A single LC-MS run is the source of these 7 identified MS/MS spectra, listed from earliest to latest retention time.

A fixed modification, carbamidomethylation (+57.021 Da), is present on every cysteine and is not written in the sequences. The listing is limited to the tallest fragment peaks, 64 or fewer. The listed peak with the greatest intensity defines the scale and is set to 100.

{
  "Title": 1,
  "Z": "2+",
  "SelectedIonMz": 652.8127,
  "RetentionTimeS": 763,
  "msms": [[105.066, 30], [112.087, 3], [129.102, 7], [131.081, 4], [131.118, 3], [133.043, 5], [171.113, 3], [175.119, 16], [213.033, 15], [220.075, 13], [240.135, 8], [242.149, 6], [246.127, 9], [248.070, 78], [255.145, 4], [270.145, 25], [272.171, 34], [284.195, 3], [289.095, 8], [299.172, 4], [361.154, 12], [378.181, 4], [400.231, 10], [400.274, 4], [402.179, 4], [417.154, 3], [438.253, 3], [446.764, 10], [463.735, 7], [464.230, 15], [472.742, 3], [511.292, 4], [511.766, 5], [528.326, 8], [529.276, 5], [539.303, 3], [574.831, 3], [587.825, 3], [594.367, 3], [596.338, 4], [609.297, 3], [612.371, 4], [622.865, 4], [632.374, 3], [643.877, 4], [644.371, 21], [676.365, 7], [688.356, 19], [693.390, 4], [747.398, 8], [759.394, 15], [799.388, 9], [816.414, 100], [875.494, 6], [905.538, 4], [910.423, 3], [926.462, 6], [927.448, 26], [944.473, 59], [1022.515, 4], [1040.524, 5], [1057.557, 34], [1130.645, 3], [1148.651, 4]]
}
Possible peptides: {"SCLQGACQKPR": "99%"}
Elemental formula: C51H89N19O17S2 | Precursor mass error: -1.3 ppm | Explained intensity: 65% | Precursor neutral mass: 1303.611 Da
Fragment matches: 816.41 (y_7+); 248.07 (b_2+); 944.47 (y_8+); 1057.56 (y_9+); 272.17 (y_2+); 927.45 (y_8-NH3+); 688.36 (y_5+); 175.12 (y_1+); 759.39 (y_6+); 464.23 (y_8-NH3++); 220.08 (a_2+); 361.15 (b_3+); 799.39 (y_7-NH3+); 528.33 (y_4+); 289.10 (internal CQ); 242.15 (internal LQ); 1040.52 (y_9-NH3+); 133.04 (immonium C(cam)); 255.15 (y_2-NH3+); 299.17 (internal LQG); 402.18 (internal CLQ); 609.30 (y_10++); 112.09 (immonium R-NH3); 417.15 (internal QGAC); 472.74 (y_8++)

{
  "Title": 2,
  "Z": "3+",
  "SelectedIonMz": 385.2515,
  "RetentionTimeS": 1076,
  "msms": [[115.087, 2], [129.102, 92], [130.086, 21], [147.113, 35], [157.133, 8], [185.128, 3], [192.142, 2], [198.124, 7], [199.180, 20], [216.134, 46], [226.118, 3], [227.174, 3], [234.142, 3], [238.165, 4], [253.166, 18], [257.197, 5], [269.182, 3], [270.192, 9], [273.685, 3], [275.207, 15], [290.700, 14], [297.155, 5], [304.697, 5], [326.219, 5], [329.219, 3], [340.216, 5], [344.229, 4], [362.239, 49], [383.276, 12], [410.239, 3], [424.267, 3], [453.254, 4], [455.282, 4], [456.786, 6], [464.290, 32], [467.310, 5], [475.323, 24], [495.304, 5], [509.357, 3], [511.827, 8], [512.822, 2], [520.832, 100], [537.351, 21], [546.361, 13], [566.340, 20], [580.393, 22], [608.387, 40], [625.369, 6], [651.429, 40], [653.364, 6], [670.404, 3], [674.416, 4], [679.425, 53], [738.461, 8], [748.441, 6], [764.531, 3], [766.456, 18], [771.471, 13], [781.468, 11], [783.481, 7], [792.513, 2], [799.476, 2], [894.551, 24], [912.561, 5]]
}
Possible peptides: {"LLRPGAAISKK": "99%"}
Elemental formula: C52H96N16O13 | Precursor mass error: -1.4 ppm | Explained intensity: 80% | Precursor neutral mass: 1152.733 Da
Fragment matches: 520.83 (y_10++); 129.10 (y_1-H2O+); 679.43 (b_7+); 362.24 (y_3+); 216.13 (internal SK); 651.43 (a_7+); 608.39 (b_6+); 147.11 (y_1+); 464.29 (y_9++); 475.32 (y_4+); 580.39 (a_6+); 537.35 (b_5+); 130.09 (y_1-NH3+); 199.18 (a_2+); 275.21 (y_2+); 771.47 (y_8+); 546.36 (y_5+); 383.28 (b_3+); 270.19 (internal LR); 511.83 (y_10-H2O++); 157.13 (internal AI-CO); 198.12 (internal SK-H2O); 304.70 (b_6++); 340.22 (b_7++); 297.16 (internal PGAA); 257.20 (y_2-H2O+); 674.42 (y_7+); 344.23 (y_3-H2O+); 455.28 (y_9-H2O++); 238.17 (y_4++); 269.18 (b_5++); 509.36 (a_5+); 410.24 (internal PGAAI); 424.27 (internal LRPG); 273.69 (y_5++); 227.17 (b_2+); 226.12 (internal PGA); 185.13 (internal AI); 329.22 (internal ISK); 192.14 (b_3++); 792.51 (b_8+)

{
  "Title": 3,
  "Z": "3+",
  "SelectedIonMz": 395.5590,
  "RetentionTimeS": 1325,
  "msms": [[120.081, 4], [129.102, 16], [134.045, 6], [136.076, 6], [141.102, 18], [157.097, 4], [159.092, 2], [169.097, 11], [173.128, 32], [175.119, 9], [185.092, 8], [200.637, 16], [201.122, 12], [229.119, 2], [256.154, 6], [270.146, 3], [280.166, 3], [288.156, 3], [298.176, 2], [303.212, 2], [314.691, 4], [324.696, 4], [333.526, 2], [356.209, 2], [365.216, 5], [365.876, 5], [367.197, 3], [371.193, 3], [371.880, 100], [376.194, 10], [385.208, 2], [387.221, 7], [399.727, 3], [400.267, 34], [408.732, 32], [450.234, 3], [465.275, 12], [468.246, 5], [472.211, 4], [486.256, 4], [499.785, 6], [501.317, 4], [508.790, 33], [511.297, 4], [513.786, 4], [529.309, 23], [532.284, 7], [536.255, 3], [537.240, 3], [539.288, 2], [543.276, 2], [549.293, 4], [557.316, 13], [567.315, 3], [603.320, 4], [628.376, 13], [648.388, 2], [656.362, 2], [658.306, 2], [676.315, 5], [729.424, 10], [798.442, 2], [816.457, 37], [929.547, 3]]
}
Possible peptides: {"APSISTVEPKR": "99%"}
Elemental formula: C51H89N15O17 | Precursor mass error: -0.8 ppm | Explained intensity: 80% | Precursor neutral mass: 1183.655 Da
Fragment matches: 371.88 (y_10+++); 816.46 (y_7+); 400.27 (y_3+); 508.79 (y_9++); 408.73 (y_7++); 173.13 (internal SI-CO); 529.31 (y_4+); 141.10 (a_2+); 200.64 (y_3++); 628.38 (y_5+); 557.32 (y_10++); 465.28 (y_8++); 201.12 (internal SI); 169.10 (b_2+); 729.42 (y_6+); 175.12 (y_1+); 185.09 (internal PS); 499.79 (y_9-H2O++); 256.15 (y_4-H2O++); 365.22 (y_6++); 314.69 (y_5++); 511.30 (y_4-H2O+); 157.10 (internal PS-CO); 486.26 (internal PSIST); 288.16 (internal SIS); 280.17 (internal PSI-H2O); 399.73 (y_7-H2O++); 270.15 (internal SIS-H2O); 929.55 (y_8+); 385.21 (internal PSIS); 229.12 (internal VE); 298.18 (internal PSI); 656.36 (b_7+); 303.21 (y_2+); 539.29 (b_6-H2O+); 356.21 (y_6-H2O++); 798.44 (y_7-H2O+)

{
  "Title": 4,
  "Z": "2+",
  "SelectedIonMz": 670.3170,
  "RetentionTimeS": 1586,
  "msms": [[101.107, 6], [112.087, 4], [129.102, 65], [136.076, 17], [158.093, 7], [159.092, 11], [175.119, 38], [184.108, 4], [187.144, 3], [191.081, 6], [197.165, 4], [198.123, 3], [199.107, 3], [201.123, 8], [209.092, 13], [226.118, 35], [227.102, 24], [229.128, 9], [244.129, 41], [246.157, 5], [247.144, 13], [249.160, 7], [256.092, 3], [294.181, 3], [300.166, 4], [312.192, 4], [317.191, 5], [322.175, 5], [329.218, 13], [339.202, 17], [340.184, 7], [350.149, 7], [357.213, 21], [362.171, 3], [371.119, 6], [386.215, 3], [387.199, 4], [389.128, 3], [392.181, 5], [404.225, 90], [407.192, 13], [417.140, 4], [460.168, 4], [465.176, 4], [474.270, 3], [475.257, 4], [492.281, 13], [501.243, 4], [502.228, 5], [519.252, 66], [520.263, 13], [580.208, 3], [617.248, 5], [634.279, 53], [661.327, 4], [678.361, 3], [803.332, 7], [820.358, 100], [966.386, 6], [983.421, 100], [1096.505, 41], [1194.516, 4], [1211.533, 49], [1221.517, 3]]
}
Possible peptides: {"KDIYWDDSAAR": "99%"}
Elemental formula: C59H86N16O20 | Precursor mass error: -0.7 ppm | Explained intensity: 79% | Precursor neutral mass: 1338.619 Da
Fragment matches: 820.36 (y_7+); 983.42 (y_8+); 404.23 (y_4+); 519.25 (y_5+); 634.28 (y_6+); 1211.53 (y_10+); 1096.51 (y_9+); 244.13 (b_2+); 175.12 (y_1+); 226.12 (b_2-H2O+); 227.10 (b_2-NH3+); 357.21 (b_3+); 136.08 (immonium Y); 339.20 (b_3-H2O+); 329.22 (a_3+); 159.09 (immonium W); 229.13 (y_2-NH3+); 803.33 (y_7-NH3+); 158.09 (y_1-NH3+); 340.18 (b_3-NH3+); 350.15 (internal YW); 966.39 (y_8-NH3+); 101.11 (a_1+); 617.25 (y_6-NH3+); 317.19 (y_3+); 392.18 (internal DIY); 502.23 (y_5-NH3+); 246.16 (y_2+); 417.14 (internal WDD); 465.18 (internal YWD); 387.20 (y_4-NH3+); 300.17 (y_3-NH3+); 501.24 (y_5-H2O+); 112.09 (immonium R-NH3); 1194.52 (y_10-NH3+); 389.13 (internal DDSA); 386.22 (y_4-H2O+)

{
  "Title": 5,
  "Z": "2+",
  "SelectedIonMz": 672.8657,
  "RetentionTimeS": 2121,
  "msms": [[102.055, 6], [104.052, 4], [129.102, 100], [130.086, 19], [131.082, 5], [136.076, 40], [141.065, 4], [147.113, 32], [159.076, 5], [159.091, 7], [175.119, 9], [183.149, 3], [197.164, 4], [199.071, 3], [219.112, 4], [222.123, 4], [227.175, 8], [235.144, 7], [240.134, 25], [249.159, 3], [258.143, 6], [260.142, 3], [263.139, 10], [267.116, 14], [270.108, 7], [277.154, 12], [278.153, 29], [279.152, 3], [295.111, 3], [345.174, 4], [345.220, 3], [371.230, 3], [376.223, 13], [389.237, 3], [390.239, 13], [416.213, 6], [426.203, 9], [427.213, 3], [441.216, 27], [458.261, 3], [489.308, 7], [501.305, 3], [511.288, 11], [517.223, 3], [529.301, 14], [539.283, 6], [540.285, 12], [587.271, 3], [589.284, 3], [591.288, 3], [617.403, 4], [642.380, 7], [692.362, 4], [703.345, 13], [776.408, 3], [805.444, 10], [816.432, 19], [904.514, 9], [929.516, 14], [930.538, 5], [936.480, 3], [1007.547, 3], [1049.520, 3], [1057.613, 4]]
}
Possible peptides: {"ASEKILYVYMK": "99%"}
Elemental formula: C63H101N13O17S | Precursor mass error: +0.7 ppm | Explained intensity: 87% | Precursor neutral mass: 1343.717 Da
Fragment matches: 129.10 (y_1-H2O+); 136.08 (immonium Y); 147.11 (y_1+); 278.15 (y_2+); 441.22 (y_3+); 240.13 (internal EK-H2O); 130.09 (y_1-NH3+); 816.43 (y_6+); 529.30 (b_5+); 267.12 (internal YM-CO); 929.52 (y_7+); 376.22 (internal LYV); 390.24 (internal ILY); 703.35 (y_5+); 277.15 (internal LY); 540.29 (y_4+); 511.29 (b_5-H2O+); 805.44 (b_7+); 263.14 (internal YV); 904.51 (b_8+); 426.20 (internal YVY); 227.18 (internal IL); 642.38 (b_6+); 270.11 (b_3-H2O+); 489.31 (internal ILYV); 235.14 (internal YV-CO); 102.06 (immonium E); 539.28 (internal LYVY); 258.14 (internal EK); 416.21 (b_4+); 159.08 (b_2+); 131.08 (a_2+); 141.07 (b_2-H2O+); 1057.61 (y_8+); 104.05 (immonium M); 345.17 (internal SEK); 260.14 (y_2-H2O+); 295.11 (internal YM); 249.16 (internal LY-CO); 501.31 (a_5+); 458.26 (internal SEKI); 371.23 (internal EKI)

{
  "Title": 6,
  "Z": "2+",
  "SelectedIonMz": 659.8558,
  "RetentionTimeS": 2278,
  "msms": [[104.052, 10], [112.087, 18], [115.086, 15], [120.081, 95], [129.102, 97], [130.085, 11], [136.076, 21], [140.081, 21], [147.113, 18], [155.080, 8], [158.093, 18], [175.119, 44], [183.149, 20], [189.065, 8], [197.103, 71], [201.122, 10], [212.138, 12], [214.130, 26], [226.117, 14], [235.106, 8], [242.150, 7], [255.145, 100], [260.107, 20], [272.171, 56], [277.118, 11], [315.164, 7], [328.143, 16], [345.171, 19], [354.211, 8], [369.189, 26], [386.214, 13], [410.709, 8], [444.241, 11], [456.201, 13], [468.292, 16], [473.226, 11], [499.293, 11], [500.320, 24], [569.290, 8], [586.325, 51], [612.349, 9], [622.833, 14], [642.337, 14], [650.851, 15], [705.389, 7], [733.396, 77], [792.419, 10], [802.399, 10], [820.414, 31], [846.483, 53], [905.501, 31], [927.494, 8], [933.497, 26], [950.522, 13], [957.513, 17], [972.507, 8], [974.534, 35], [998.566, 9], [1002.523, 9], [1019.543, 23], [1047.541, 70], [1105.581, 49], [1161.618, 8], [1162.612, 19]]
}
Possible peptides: {"GRMQLFSLNPR": "99%"}
Elemental formula: C57H95N19O15S | Precursor mass error: -0.4 ppm | Explained intensity: 73% | Precursor neutral mass: 1317.697 Da
Fragment matches: 255.15 (y_2-NH3+); 120.08 (immonium F); 733.40 (y_6+); 197.10 (b_2-NH3+); 1047.54 (b_9+); 272.17 (y_2+); 846.48 (y_7+); 586.33 (y_5+); 1105.58 (y_9+); 175.12 (y_1+); 974.53 (y_8+); 820.41 (b_7+); 905.50 (a_8+); 933.50 (b_8+); 369.19 (y_3-NH3+); 214.13 (b_2+); 1019.54 (a_9+); 260.11 (internal MQ); 345.17 (b_3+); 112.09 (immonium R-NH3); 158.09 (y_1-NH3+); 957.51 (y_8-NH3+); 328.14 (b_3-NH3+); 650.85 (p-H2O++); 622.83 (y_10-NH3++); 456.20 (b_4-NH3+); 386.21 (y_3+); 499.29 (y_4+); 473.23 (b_4+); 201.12 (internal SL); 792.42 (a_7+); 802.40 (b_7-H2O+); 104.05 (immonium M); 235.11 (internal FS); 410.71 (b_7++); 569.29 (b_5-NH3+); 315.16 (internal SLN); 242.15 (internal QL)

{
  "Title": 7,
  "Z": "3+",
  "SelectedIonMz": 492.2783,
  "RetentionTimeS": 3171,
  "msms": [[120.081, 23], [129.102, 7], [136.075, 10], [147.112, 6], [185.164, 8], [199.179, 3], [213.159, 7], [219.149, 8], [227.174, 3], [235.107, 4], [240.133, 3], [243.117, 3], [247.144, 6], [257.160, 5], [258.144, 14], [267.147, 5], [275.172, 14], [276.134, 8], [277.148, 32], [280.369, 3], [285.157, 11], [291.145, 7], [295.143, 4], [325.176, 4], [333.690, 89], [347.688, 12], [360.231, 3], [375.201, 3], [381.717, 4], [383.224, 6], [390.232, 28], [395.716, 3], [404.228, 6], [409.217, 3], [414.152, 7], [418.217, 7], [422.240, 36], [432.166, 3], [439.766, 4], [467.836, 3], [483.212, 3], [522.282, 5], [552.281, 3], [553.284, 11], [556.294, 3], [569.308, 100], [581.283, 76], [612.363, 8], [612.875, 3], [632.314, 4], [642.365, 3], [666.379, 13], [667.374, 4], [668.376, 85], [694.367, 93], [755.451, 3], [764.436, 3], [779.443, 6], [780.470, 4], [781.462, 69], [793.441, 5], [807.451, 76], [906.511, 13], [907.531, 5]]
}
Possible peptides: {"FRNYLLVFFQK": "99%"}
Elemental formula: C74H107N17O15 | Precursor mass error: -0.1 ppm | Explained intensity: 73% | Precursor neutral mass: 1473.813 Da
Fragment matches: 569.31 (y_4+); 694.37 (b_5+); 668.38 (y_5+); 581.28 (b_4+); 807.45 (b_6+); 781.46 (y_6+); 422.24 (y_3+); 120.08 (immonium F); 258.14 (y_2-NH3+); 275.17 (y_2+); 906.51 (b_7+); 347.69 (b_5++); 285.16 (y_4++); 553.28 (a_4+); 136.08 (immonium Y); 185.16 (internal LV-CO); 219.15 (internal VF-CO); 276.13 (internal FQ); 291.15 (b_4++); 129.10 (y_1-H2O+); 418.22 (b_3+); 213.16 (internal LV); 404.23 (b_6++); 147.11 (y_1+); 247.14 (internal VF); 267.15 (internal FF-CO); 257.16 (y_2-H2O+); 295.14 (internal FF); 199.18 (internal LL-CO); 552.28 (y_4-NH3+); 764.44 (y_6-NH3+); 395.72 (b_6-NH3++); 227.17 (internal LL)

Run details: Recorded for this sample: run type: standard. Precursor fragmentation: HCD. Origin: chemical peptide synthesis.